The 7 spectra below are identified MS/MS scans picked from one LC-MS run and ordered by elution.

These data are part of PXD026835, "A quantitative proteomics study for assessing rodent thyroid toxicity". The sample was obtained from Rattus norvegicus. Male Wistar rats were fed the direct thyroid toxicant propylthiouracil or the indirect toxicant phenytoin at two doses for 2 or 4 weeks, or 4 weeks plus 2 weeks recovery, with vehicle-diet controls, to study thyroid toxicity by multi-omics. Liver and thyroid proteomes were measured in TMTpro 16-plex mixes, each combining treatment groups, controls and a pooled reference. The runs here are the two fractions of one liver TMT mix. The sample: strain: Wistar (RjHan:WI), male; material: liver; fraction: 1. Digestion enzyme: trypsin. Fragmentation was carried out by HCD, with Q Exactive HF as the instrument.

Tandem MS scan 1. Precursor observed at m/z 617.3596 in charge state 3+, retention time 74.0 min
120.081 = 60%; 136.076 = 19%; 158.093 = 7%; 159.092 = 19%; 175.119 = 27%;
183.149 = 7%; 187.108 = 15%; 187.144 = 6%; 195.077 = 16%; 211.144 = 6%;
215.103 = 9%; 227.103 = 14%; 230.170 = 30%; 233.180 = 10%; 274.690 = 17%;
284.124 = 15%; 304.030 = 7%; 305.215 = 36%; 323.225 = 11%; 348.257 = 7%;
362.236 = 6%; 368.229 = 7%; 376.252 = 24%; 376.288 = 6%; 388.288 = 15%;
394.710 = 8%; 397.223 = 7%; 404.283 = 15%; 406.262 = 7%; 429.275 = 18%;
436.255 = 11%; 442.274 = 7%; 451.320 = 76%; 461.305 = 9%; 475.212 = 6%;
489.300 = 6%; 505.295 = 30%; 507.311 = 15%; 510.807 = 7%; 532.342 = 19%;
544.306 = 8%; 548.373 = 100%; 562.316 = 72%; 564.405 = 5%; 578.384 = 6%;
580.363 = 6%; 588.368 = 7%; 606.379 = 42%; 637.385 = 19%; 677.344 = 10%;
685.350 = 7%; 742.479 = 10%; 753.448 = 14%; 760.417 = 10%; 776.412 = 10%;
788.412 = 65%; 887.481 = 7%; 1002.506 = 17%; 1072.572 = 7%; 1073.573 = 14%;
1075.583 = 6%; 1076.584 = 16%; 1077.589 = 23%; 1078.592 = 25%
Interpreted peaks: y1 451.320 | y2 548.373 | y2(2+) 274.690 | b1 376.252 | b2 505.295 | b3 562.316 | b5 788.412 | b6 887.481 | b7 1002.506 | b3-H2O 544.306 | a1 348.257 | a5 760.417 | internal EGP 284.124 | cleaved tag 305.215
Leading candidate: (+304.21)-AEGPEVDVSLPK(+304.21) picked at isotope +1
Match probability: 0.99

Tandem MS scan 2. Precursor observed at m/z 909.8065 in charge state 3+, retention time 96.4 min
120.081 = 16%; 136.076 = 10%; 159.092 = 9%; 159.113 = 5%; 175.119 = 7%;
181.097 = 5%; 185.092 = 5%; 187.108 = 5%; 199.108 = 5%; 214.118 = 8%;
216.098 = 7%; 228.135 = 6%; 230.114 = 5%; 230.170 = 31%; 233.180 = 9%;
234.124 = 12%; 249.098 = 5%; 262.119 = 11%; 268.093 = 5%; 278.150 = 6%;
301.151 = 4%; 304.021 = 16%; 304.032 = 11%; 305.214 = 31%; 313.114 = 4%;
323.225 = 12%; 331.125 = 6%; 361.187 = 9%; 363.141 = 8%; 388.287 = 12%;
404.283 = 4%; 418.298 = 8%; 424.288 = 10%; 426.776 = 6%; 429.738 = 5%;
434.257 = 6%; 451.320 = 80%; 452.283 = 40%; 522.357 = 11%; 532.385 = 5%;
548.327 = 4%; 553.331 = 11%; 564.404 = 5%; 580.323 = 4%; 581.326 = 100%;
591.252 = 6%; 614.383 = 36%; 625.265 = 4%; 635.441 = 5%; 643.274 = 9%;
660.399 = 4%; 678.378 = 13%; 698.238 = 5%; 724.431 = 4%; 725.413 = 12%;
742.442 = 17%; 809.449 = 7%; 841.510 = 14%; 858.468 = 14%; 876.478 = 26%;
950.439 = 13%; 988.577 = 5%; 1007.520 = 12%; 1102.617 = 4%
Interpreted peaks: y1 451.320 | y2 614.383 | y3 742.442 | y4 841.510 | y5 988.577 | y6 1102.617 | b1 452.283 | b2 581.326 | b3 678.378 | b5 876.478 | b6 1007.520 | y3-H2O 724.431 | y3-NH3 725.413 | b5-H2O 858.468 | a1 424.288 | a2 553.331 | internal SV-CO 159.113 | internal PT-H2O 181.097 | internal SV 187.108 | internal PT 199.108 | internal VN 214.118 | internal NT 216.098 | internal VQ 228.135 | internal NF-CO 234.124 | internal NF 262.119 | internal SVN 301.151 | internal TDN-H2O 313.114 | internal TDN 331.125 | internal VNF 361.187 | internal PPTMTD 643.274 | Imm-F 120.081 | Imm-Y 136.076 | cleaved tag 305.214
Leading candidate: (+304.21)-FEPPTMTDNTSVNFVQYK(+304.21) picked at isotope +1
Match probability: 0.99

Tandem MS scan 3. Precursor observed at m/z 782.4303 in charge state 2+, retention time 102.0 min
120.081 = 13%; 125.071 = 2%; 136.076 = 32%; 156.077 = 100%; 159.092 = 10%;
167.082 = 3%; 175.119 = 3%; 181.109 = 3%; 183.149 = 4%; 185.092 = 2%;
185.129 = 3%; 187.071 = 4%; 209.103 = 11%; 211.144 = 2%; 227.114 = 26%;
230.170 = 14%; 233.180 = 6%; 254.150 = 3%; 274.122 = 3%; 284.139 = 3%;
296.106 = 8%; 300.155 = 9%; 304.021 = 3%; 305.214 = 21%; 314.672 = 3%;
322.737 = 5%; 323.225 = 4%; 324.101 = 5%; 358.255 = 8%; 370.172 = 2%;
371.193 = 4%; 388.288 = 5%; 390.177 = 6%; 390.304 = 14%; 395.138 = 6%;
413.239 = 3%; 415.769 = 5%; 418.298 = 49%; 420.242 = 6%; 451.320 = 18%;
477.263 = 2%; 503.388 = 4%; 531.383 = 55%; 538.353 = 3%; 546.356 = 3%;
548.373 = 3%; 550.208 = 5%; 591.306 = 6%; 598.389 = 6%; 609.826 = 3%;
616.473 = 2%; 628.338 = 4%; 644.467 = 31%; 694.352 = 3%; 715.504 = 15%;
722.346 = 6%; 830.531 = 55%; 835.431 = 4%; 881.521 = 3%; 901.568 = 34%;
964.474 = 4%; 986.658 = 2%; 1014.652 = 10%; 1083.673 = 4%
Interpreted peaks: y1 156.077 | y2 227.114 | y3 390.177 | y4 550.208 | b1 418.298 | b2 531.383 | b3 644.467 | b4 715.504 | b5 830.531 | b6 901.568 | b7 1014.652 | y2-H2O 209.103 | a1 390.304 | a2 503.388 | a3 616.473 | a7 986.658 | internal LA 185.129 | internal AD 187.071 | internal LC(+57.02) 274.122 | internal C(+57.02)Y-CO 296.106 | internal LAD 300.155 | internal C(+57.02)Y 324.101 | internal LADA 371.193 | internal C(+57.02)YA 395.138 | internal ILAD 413.239 | Imm-Y 136.076 | cleaved tag 305.214
Leading candidate: (+304.21)-LILADALC(+57.02)YAH
Match probability: 0.99
Source protein: Cytosol aminopeptidase (Lap3, Q68FS4)
Taxon: Rattus norvegicus

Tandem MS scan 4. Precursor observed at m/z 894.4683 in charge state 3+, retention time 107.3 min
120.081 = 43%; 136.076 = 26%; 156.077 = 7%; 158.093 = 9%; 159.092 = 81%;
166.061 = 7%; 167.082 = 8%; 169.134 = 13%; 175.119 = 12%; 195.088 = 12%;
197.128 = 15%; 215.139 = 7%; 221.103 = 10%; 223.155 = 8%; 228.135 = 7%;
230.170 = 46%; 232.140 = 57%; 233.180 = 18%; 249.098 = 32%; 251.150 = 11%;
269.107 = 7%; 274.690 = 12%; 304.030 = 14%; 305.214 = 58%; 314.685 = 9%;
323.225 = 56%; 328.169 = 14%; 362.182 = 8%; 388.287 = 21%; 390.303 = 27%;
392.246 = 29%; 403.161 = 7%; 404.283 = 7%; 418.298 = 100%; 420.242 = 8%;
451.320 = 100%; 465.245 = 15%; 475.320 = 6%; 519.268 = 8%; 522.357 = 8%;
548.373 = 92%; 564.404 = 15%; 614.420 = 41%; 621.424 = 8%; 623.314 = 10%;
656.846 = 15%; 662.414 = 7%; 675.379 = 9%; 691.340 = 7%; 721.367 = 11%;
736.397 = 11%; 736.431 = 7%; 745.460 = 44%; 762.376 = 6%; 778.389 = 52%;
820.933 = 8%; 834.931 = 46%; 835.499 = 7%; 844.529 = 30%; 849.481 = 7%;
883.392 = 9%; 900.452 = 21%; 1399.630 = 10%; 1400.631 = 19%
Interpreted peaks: y1 175.119 | y2 232.140 | y9 883.392 | y15 1399.630 | b1 418.298 | b3 614.420 | b4 745.460 | b5 844.529 | y1-NH3 158.093 | a1 390.303 | internal LGG 228.135 | internal PVM 328.169 | Imm-Y 136.076 | Imm-W 159.092 | cleaved tag 305.214 | y15 iso1 1400.631
Leading candidate: (+304.21)-LPVMVWIHGGGMTLGGASTYDGR picked at isotope +2
Match probability: 0.85
Source protein: Liver carboxylesterase 1F (Ces1f, Q64573)
Taxon: Rattus norvegicus

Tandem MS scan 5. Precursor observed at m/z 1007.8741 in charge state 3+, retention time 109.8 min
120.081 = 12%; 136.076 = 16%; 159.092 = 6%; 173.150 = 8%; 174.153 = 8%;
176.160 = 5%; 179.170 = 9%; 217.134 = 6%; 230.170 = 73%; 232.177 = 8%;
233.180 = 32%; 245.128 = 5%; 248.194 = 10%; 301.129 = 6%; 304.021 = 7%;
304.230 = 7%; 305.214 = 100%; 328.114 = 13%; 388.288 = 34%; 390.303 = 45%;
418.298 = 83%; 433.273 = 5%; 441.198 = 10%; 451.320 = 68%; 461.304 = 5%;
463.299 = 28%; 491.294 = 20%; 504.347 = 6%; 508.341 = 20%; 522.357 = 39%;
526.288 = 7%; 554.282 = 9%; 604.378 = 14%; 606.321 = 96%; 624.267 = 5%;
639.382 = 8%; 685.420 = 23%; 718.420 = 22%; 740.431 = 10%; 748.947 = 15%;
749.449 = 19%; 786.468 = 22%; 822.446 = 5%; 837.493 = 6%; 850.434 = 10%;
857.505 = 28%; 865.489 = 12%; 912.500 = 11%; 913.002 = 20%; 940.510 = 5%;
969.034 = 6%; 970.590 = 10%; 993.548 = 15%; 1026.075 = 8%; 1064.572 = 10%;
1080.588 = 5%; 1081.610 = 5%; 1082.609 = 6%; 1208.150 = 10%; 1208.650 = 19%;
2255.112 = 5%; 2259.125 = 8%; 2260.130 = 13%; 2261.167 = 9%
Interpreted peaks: y1 451.320 | y2 508.341 | y3 639.382 | y4 740.431 | y6 940.510 | y19(2+) 1208.150 | b1 491.294 | b2 606.321 | b4 850.434 | a1 463.299 | a4 822.446 | internal PFYSE 624.267 | Imm-F 120.081 | Imm-Y 136.076 | Imm-W 159.092 | cleaved tag 305.214 | y19(2+) iso1 1208.650
Leading candidate: (+304.21)-WDPFYSEILGRPTTLAETMGK(+304.21) picked at isotope +1
Match probability: 0.90

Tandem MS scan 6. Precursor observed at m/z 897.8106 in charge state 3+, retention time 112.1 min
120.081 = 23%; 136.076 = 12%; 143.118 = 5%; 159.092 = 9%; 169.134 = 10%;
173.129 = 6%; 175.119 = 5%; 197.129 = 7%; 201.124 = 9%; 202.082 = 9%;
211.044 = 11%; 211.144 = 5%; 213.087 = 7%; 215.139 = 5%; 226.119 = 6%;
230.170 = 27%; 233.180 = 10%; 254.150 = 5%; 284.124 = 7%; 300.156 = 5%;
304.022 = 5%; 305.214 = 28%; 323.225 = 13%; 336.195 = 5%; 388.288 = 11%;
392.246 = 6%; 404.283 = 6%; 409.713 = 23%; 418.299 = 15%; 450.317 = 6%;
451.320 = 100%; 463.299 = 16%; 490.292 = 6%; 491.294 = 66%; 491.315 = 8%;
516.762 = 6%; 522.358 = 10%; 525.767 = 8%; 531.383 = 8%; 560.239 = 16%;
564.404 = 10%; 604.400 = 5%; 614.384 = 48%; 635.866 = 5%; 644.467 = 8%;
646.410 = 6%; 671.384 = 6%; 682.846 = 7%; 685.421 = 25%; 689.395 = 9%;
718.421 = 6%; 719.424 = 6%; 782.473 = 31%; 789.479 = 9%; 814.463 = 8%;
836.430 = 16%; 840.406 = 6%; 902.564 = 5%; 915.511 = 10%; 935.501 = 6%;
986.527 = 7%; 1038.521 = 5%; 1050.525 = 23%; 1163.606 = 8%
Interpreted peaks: y1 451.320 | y2 614.384 | y3 685.421 | y4 814.463 | y5 915.511 | b1 491.294 | b3 689.395 | b4 836.430 | b5 935.501 | b6 1050.525 | b7 1163.606 | b3-H2O 671.384 | b6-CH4SO 986.527 | a1 463.299 | internal SL-CO 173.129 | internal LT-H2O 197.129 | internal SL 201.124 | internal NS 202.082 | internal LT 215.139 | internal LEG 300.156 | internal PTM(+15.99)VD 560.239 | Imm-Y 136.076 | Imm-W 159.092 | cleaved tag 305.214
Leading candidate: (+304.21)-WPTM(+15.99)VDINSLEGLTEAYK(+304.21)
Match probability: 0.99
Source protein: Peroxisomal acyl-coenzyme A oxidase 1 (Acox1, P07872)
Taxon: Rattus norvegicus

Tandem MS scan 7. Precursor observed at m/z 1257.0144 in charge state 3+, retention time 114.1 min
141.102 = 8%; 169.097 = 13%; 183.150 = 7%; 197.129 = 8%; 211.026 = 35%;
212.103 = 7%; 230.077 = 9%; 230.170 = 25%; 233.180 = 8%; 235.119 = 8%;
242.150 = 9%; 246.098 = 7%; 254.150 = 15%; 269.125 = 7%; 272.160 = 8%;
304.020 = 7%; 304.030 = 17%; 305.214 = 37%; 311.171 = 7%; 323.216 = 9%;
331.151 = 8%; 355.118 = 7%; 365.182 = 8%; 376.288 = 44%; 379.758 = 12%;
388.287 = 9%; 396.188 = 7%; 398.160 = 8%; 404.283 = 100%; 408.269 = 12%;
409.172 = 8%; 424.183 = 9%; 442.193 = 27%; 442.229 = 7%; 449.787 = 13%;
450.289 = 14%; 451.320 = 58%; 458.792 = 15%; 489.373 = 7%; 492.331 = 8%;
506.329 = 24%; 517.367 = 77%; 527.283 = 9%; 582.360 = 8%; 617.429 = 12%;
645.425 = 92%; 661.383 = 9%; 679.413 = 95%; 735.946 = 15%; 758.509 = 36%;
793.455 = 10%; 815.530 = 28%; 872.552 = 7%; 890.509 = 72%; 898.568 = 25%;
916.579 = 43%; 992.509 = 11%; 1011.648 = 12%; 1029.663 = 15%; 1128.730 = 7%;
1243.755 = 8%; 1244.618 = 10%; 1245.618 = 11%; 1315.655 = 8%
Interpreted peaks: y1 451.320 | y2 582.360 | y3 679.413 | y4 793.455 | y5 890.509 | y8 1244.618 | y9 1315.655 | b1 404.283 | b2 517.367 | b3 645.425 | b4 758.509 | b5 815.530 | b6 916.579 | b7 1029.663 | b8 1128.730 | b9 1243.755 | b6-H2O 898.568 | b7-H2O 1011.648 | a1 376.288 | a2 489.373 | a3 617.429 | internal PA-CO 141.102 | internal PA 169.097 | internal PN 212.103 | internal DN 230.077 | internal HP 235.119 | internal IQ 242.150 | internal LGT-H2O 254.150 | internal LGT 272.160 | internal GC(+57.02)H 355.118 | internal PATGD 442.193 | internal LVDN 442.229 | cleaved tag 305.214 | y8 iso1 1245.618
Leading candidate: (+304.21)-VIQLGTLVDNLTVDPATGDILAGC(+57.02)HPNPMK(+304.21) picked at isotope +1
Match probability: 0.95
Source protein: Serum paraoxonase/lactonase 3 (Pon3, Q68FP2)
Taxon: Rattus norvegicus